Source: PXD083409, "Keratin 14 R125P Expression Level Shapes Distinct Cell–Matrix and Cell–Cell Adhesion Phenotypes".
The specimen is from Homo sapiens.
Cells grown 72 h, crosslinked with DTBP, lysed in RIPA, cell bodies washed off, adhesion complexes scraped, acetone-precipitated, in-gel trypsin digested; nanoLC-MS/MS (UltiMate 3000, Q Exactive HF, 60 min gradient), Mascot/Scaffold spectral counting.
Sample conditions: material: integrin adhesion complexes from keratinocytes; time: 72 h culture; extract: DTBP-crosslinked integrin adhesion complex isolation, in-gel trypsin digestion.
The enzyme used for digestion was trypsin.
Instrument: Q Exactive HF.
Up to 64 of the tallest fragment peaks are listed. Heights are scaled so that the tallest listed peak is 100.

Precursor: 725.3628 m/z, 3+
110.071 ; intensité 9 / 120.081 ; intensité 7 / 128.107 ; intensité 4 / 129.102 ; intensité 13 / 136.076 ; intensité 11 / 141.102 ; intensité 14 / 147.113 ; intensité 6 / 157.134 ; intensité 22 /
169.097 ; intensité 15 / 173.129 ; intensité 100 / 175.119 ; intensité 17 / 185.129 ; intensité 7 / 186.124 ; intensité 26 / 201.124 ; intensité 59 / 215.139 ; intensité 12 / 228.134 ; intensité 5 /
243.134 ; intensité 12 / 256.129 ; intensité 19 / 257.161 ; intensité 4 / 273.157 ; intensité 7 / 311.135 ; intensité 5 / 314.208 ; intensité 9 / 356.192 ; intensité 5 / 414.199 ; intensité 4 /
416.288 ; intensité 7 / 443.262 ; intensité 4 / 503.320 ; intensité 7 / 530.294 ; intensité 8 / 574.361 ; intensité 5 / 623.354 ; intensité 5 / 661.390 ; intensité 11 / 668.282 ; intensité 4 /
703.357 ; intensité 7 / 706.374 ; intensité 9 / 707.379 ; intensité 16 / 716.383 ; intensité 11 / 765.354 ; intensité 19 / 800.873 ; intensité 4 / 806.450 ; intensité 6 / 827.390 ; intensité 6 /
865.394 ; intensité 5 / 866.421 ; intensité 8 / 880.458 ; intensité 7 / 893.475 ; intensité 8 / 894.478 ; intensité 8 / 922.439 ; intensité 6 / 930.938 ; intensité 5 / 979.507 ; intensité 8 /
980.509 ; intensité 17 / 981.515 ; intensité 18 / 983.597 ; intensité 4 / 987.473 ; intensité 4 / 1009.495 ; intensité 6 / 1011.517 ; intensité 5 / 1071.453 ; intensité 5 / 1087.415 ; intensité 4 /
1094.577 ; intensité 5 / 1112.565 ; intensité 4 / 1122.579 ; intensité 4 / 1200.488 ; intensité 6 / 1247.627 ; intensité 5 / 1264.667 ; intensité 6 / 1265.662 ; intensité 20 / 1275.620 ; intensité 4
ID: SLLEGQEDHYNNLSASK[+57.0215]VL, low, 40%; else something else, low, 60%
Measured neutral mass: 2173.067 Da
Fragment annotation: [(110.071, "immonium H"), (136.076, "immonium Y"), (173.129, "a(2)"), (201.124, "b(2)"), (314.208, "b(3)"), (416.288, "y(3)"), (443.262, "internal-ASK[+57.0215]V"), (503.320, "y(4)"), (574.361, "y(5)"), (661.390, "y(6)"), (800.873, "b(14)++"), (866.421, "y(15)++"), (930.938, "y(16)++")]